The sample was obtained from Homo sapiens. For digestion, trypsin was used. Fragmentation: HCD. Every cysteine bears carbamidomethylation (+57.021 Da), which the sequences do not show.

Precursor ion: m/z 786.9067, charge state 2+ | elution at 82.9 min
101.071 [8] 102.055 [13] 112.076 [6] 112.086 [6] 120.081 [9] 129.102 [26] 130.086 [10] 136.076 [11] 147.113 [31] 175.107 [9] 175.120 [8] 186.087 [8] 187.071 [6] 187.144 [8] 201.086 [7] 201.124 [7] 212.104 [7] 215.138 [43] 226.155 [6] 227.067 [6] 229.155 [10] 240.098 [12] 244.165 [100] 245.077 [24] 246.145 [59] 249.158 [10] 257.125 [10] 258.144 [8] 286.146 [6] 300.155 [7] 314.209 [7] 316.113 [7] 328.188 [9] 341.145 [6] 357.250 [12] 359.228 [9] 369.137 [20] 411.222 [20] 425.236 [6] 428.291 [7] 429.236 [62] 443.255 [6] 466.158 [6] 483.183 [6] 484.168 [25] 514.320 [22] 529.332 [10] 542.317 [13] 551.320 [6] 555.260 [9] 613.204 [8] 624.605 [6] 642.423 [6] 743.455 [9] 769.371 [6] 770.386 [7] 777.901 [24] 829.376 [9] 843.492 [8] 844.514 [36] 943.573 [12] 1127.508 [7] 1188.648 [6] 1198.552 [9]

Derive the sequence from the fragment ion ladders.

The precursor has m/z 786.9067 and charge 2+, which gives a neutral mass of 1571.799 Da.

y ladder, read from the C-terminal end, beginning with water plus a proton (19.018):
y1 147.113: +128.095 = K
y2 244.165: +97.052 = P
y3 357.250: +113.085 = L/I
y4 428.291: +71.041 = A
y5 529.332: +101.041 = T
y6 642.423: +113.091 = L/I
y8 844.514: +202.091 = possibly A + M, or T + T
y9 943.573: +99.059 = V
Subtracting the last y ion from MH+: 629.23 = an open gap

b ladder, starting at 1.007 for a proton, read from the N-terminus:
b2 186.087: +185.080 = possibly A + N, or G + Q
b3 257.125: +71.038 = A

Between the cleavages of b 257.125 and y 943.573, by the precursor mass: 373.12 = an open gap

Putting the steps together: [gap 185.080]A[gap 373.12]V[gap 202.091]LTALPK. This is not a full sequence. Each L may be isoleucine.

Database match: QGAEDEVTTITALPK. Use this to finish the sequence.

The gap of 185.080 is QG, calculated 185.080.
The gap of 373.12 is EDE, calculated 373.112.
The gap of 202.091 is TT, calculated 202.095.
Peptide mass: 1571.804 Da (calculated).

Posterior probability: 99%
Ion assignments:
a1 101.071
imm. E 102.055
y1-H2O 129.102
y1-NH3 130.086
y1 147.113
b2 186.087
int(TI-CO) 187.144
int(AE) 201.086
int(VT) 201.124
int(TI) 215.138
y2-H2O 226.155
int(ED-H2O) 227.067
b3-NH3 240.098
y2 244.165
int(ED) 245.077
b3 257.125
int(AED) 316.113
y3 357.250
b4-NH3 369.137
y4 428.291
b5-H2O 483.183
b5-NH3 484.168
y5 529.332
b6-NH3 613.204
y6 642.423
parent-H2O²⁺ 777.901
y8 844.514
y9 943.573
b11-H2O 1127.508
b12-H2O 1198.552